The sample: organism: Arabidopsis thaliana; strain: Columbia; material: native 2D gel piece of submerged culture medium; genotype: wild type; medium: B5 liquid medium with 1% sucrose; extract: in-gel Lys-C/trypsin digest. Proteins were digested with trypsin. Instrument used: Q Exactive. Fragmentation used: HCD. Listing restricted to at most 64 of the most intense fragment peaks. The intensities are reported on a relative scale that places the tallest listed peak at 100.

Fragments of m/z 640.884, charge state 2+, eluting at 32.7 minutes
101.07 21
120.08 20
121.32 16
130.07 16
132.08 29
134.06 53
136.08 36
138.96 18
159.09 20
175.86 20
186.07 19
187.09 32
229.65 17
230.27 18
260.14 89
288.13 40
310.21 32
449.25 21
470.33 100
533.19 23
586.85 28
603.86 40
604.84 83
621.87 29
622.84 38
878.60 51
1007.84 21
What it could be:
  TWDPVIVPLLK [0.90]
Elemental formula: C63H101N13O15
Intensity explained: 36%
Cleavages seen: 3 of 10
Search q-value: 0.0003
Residues whose order the peaks leave open: T1-W2, P4-V7, P8-K11
Labelled peaks: 470.33 [y(4)+], 260.14 [a(2)+], 878.60 [y(8)+], 288.13 [b(2)+], 310.21 [internal PVI], 159.09 [Imm-W]